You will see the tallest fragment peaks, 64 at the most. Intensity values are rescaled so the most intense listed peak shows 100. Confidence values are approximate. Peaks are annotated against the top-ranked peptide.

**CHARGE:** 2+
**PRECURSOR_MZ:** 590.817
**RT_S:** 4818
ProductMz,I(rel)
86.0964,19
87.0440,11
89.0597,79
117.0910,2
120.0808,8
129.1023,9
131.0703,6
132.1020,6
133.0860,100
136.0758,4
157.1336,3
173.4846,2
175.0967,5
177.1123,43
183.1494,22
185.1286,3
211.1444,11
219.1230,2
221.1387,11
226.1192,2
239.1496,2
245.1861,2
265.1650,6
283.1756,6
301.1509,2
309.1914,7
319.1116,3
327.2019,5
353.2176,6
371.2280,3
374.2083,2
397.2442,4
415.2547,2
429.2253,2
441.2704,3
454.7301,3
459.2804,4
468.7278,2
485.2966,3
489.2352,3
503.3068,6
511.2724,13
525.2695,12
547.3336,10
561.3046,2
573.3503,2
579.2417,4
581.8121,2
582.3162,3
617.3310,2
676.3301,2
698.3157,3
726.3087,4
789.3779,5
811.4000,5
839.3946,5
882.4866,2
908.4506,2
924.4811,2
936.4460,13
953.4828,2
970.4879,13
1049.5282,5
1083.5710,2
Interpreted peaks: 132.10 is y1 +L, 245.19 is y2 +I, 970.49 is y8, 1083.57 is y9 +L, 211.14 is b2 +PL, 374.21 is b3 +Y, 489.24 is b4 +D, 617.33 is b5 +K, 789.38 is b7 +GD, 936.45 is b8 +F, 468.73 is b8++, 1049.53 is b9 +I, 525.27 is b9++, 183.15 is a2, 908.45 is a8, 581.81 is precursor-H2O++, 301.15 is internal-DKG, 86.10 is immonium L/I, 120.08 is immonium F, 136.08 is immonium Y, 582.32 is precursor-H2O++ isotope
Ranking:
1. PLYDKGDFIL	0.99
Modified residues: none
Theoretical neutral mass: 1179.6176 Da
Backbone bonds with an ion: 8 of 9
Precursor neutral mass: 1179.619 Da

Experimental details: Species: Homo sapiens. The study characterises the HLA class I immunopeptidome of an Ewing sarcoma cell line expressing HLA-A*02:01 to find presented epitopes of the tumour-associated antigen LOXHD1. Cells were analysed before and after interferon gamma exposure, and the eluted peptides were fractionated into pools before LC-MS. Conditions of this sample: run type: fraction series; strain: SK-N-MC expressing HLA-A*02:01; material: cells; health: Ewing sarcoma; treatment: interferon gamma; dose: 100 IU/mL; time: 24 h; extract: HLA class I peptides (bb7.2 immunoprecipitation); fraction: 9. The samples were not digested with a protease. The spectra come from Orbitrap Fusion, and fragmentation was by HCD.